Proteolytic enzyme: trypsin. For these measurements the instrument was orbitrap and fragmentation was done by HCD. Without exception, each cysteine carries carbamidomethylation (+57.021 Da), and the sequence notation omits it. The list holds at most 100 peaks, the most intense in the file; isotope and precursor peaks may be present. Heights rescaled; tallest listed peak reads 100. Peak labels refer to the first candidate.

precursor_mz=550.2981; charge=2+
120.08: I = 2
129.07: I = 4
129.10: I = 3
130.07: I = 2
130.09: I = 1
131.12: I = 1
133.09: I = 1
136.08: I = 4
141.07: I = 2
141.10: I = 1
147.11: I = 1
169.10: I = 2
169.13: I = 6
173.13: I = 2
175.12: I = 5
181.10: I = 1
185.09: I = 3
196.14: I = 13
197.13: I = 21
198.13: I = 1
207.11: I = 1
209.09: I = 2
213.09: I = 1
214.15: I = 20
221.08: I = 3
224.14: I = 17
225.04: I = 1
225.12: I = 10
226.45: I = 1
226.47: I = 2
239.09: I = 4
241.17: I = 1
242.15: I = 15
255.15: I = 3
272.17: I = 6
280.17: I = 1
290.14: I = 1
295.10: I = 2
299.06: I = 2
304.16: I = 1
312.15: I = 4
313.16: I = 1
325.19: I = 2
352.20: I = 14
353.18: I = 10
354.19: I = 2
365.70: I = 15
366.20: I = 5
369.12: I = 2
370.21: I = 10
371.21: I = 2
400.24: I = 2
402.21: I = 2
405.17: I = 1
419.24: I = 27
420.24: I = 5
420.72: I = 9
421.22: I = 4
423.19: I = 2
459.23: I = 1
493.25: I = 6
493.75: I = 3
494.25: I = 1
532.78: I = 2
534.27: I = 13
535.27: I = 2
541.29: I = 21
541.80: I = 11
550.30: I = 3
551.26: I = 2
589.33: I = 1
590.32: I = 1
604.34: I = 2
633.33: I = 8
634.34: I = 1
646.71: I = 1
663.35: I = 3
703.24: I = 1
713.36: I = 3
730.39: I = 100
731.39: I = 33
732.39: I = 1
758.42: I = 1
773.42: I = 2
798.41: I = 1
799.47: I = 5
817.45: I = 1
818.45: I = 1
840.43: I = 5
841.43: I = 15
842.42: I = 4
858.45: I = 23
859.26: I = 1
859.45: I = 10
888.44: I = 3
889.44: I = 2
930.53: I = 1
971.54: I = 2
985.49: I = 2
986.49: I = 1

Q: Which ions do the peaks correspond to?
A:
| m/z | ion |
|---|---|
| 175.12 | y1 |
| 272.17 | y2 |
| 419.24 | y3 |
| 534.27 | y4 |
| 633.33 | y5 |
| 730.39 | y6 |
| 365.70 | y6²⁺ |
| 858.45 | y7 |
| 971.54 | y8 |
| 242.15 | b2 |
| 370.21 | b3 |
| 255.15 | y2-NH3 |
| 402.21 | y3-NH3 |
| 713.36 | y6-NH3 |
| 840.43 | y7-H2O |
| 841.43 | y7-NH3 |
| 420.72 | y7-H2O²⁺ |
| 224.14 | b2-H2O |
| 225.12 | b2-NH3 |
| 352.20 | b3-H2O |
| 353.18 | b3-NH3 |
| 663.35 | b6-H2O |
| 214.15 | a2 |
| 541.29 | p-H2O²⁺ |
| 169.13 | internal-PV-CO |
| 197.13 | internal-PV |
| 312.15 | internal-PVD |
| 325.19 | internal-QPV |
| 459.23 | internal-PVDF |
| 120.08 | imm F |
| 198.13 | internal-PV iso1 |
| 313.16 | internal-PVD iso1 |
| 354.19 | b3-NH3 iso1 |
| 366.20 | y6²⁺ iso1 |
| 371.21 | b3 iso1 |
| 420.24 | y3 iso1 |
| 421.22 | y7-H2O²⁺ iso1 |
| 535.27 | y4 iso1 |
| 541.80 | p-H2O²⁺ iso1 |
| 634.34 | y5 iso1 |
| 731.39 | y6 iso1 |
| 732.39 | y6 iso2 |
| 842.42 | y7-NH3 iso1 |
| 859.45 | y7 iso1 |

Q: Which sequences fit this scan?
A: QLQPVDFPR
How sure: very high, 99%

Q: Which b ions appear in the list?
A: b2 and b3.

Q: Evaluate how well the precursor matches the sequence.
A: Calculation gives m/z 550.2984, hence an error of -0.5 ppm.

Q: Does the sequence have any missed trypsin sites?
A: Missed sites: 0.